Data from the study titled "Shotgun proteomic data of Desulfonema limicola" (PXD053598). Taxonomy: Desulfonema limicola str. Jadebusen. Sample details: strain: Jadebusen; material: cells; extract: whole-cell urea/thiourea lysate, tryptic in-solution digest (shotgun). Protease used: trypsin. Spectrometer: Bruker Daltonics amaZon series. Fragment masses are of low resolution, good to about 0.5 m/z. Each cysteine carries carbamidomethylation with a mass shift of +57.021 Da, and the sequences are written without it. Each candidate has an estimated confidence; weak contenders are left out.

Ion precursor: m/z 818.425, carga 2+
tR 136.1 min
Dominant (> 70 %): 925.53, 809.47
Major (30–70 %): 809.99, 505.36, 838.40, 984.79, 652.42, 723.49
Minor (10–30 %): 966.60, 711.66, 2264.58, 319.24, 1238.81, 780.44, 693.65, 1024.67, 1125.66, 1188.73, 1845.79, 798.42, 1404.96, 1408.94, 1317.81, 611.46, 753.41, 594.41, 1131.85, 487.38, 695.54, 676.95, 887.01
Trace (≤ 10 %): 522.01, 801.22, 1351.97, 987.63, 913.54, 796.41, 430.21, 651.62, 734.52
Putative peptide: NIGILTVSDAFGESGR [99%]
Elemental formula: C70H114N20O25
Theoretical neutral mass: 1634.8264 Da
Explained intensity: 78%
Species: Desulfonema limicola
Measured neutral mass: 1634.835 Da
Order not fixed by the main ion series: N1-I2, G15-R16
Explained peaks:
925.53	y(9)
809.47	prec-H2O++
505.36	y(5)
838.40	y(8)
984.79	b(10)
652.42	y(6)
723.49	y(7)
966.60	b(10)-H2O
711.66	b(7)
319.24	y(3)
1238.81	y(12)
780.44	b(8)-H2O
693.65	b(7)-H2O
1024.67	y(10)
1125.66	y(11)
1188.73	b(12)
798.42	b(8)
1404.96	b(14)
1408.94	y(14)
1317.81	b(13)
594.41	b(6)-H2O
1131.85	b(11)
487.38	y(5)-H2O
1351.97	y(13)
913.54	b(9)
430.21	y(4)-H2O